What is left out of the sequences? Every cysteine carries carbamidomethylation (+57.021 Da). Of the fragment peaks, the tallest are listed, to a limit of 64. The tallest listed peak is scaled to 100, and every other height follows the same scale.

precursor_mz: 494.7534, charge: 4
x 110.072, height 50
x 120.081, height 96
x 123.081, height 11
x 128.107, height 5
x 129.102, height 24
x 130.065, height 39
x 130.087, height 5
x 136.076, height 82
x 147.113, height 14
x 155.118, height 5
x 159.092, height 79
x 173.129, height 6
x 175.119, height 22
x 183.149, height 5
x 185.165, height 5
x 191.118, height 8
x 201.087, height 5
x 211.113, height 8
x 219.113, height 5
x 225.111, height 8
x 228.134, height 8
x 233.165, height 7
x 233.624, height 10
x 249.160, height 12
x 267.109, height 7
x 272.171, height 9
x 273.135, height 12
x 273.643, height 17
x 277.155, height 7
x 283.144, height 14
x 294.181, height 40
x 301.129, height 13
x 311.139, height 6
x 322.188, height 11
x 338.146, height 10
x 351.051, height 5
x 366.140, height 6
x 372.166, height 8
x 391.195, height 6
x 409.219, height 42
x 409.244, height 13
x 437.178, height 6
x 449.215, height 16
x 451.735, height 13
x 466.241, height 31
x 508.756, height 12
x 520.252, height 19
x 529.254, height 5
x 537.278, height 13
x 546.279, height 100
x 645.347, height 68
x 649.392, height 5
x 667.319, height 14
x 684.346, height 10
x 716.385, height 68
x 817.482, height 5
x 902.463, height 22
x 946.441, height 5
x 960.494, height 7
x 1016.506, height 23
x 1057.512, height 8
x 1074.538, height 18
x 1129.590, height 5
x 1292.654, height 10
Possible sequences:
1. KAEHAFYLNWAVHSFR (confidence 0.99)
Molecular formula: C94H130N26O22
Calculated monoisotopic mass: 1974.9853 Da
Share of listed intensity explained: 81%
Bonds covered: 12 of 15
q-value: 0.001
Annotated peaks: 110.07 (imm. H) | 120.08 (imm. F) | 136.08 (imm. Y) | 159.09 (imm. W) | 175.12 (y1) | 191.12 (int AF-CO) | 201.09 (int AE) | 219.11 (int AF) | 225.11 (b4-NH3 2+) | 228.13 (int LN) | 233.62 (b4 2+) | 249.16 (int YL-CO) | 267.11 (int EH) | 273.14 (int NW-CO) | 273.64 (y4 2+) | 277.16 (int YL) | 283.14 (b7 3+) | 301.13 (int NW) | 311.14 (int FY) | 322.19 (y2) | 338.15 (int AEH) | 372.17 (int NWA) | 391.20 (int YLN) | 409.22 (y3) | 449.22 (b4-NH3) | 451.74 (y7 2+) | 466.24 (b4) | 508.76 (y8 2+) | 520.25 (b5-NH3) | 529.25 (y4-NH3) | 537.28 (b5) | 546.28 (y4) | 645.35 (y5) | 667.32 (b6-NH3) | 684.35 (b6) | 716.39 (y6) | 902.46 (y7) | 960.49 (b8) | 1016.51 (y8) | 1057.51 (b9-NH3) | 1074.54 (b9) | 1129.59 (y9) | 1292.65 (y10)

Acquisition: The sample under study is from Nicotiana benthamiana. Proteolysis: trypsin. These are deconvoluted peaks, so an ion of higher charge, the precursor included, can appear at its 1+ m/z.